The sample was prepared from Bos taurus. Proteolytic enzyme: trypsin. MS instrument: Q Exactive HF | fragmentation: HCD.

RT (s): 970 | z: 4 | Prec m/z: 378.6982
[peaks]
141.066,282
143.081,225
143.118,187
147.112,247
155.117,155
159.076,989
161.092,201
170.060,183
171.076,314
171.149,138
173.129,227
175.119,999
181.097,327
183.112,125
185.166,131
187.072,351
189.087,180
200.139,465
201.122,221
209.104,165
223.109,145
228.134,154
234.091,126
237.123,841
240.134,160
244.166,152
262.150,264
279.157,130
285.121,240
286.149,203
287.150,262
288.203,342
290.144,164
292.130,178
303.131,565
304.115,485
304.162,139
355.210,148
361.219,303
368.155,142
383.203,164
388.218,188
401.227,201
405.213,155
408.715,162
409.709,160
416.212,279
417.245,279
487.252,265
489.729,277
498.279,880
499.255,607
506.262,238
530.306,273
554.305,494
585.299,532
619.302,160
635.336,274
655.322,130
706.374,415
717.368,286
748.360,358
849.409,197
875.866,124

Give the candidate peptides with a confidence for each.
STNIVYQAHHVSR
Conf.: very high, 99%

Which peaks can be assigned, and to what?
y1 175.119
y4 498.279
y8++ 499.255
b3 303.131
y6 706.374
b2-H2O 171.076
y3 361.219
b4 416.212
y5 635.336
y2 262.150
b3-H2O 285.121
a2 161.092
a4 388.218
b2 189.087
y7-H2O++ 408.715
Likely interfering peptide: DAVTYTEHAK/3 at m/z 378.85, with y1 147.112, b2 187.072, y3 355.210, y5 585.299, y6 748.360, y7 849.409